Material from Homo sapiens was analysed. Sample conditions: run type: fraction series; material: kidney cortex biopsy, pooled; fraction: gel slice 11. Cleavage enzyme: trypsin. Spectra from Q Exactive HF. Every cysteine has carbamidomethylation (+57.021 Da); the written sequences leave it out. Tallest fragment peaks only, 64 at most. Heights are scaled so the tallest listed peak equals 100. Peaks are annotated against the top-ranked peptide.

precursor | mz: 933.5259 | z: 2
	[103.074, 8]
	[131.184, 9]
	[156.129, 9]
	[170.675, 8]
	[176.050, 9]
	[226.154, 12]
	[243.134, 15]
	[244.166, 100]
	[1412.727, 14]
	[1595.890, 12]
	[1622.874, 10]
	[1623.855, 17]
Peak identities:
- y2, 244.166
- b2, 243.134
- b12, 1412.727
- b14, 1622.874
- y2-H2O, 226.154
Suggested sequence: (+42.01)-TVIVTQEQRDTVPIPK
Estimated confidence: less likely, 35%
Observed mass: 1865.037 Da